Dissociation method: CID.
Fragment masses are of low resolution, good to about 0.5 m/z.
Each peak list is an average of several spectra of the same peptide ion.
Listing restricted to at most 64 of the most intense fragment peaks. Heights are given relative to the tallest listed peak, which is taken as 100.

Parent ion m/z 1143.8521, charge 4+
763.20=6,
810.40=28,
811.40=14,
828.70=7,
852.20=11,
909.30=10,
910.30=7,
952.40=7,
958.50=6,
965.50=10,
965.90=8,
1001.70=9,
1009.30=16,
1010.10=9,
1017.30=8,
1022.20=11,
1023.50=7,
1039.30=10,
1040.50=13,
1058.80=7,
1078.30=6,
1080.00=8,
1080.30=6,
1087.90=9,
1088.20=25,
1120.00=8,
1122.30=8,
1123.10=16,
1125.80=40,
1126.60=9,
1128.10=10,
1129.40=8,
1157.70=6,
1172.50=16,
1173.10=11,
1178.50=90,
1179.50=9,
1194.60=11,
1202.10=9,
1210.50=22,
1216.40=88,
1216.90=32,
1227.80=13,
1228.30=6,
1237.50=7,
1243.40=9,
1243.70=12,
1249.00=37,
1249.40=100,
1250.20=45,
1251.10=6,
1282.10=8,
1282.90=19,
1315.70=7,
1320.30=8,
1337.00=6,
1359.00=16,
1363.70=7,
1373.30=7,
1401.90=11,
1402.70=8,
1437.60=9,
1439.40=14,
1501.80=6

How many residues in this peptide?
Length: 42 residues.

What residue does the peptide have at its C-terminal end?
Lysine, K.

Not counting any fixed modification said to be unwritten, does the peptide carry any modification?
Yes. Modification(s): oxidation on M13.

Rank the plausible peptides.
EQLEDNVVLGTLM[+15.9949]LEQDEVDGLVSGAVHTTANTIRPPLQLIK, 0.98

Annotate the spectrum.
b7-H2O	810.40
b7-H2O 13C	811.40
y15^2+	852.20
y19^2+	1009.30
b9-NH3	1023.50
b9	1040.50
y20^2+	1058.80
y30^3+	1088.20
y31^3+	1125.80
b21^2+ or y33-H2O^3+	1172.50
y33^3+ or y10	1178.50
y34^3+	1216.40
y35^3+	1249.40
y37^3+ or b37^3+	1320.30
y40^3+	1439.40

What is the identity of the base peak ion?
Ion y35^3+ is the peak at m/z 1249.40: the last 35 residues (VLGTLMLEQDEVDGLVSGAVHTTANTIRPPLQLIK), charge 3+.

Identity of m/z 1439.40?
m/z 1439.40 = y40^3+; the last 40 residues (LEDNVVLGTLMLEQDEVDGLVSGAVHTTANTIRPPLQLIK), charge 3+.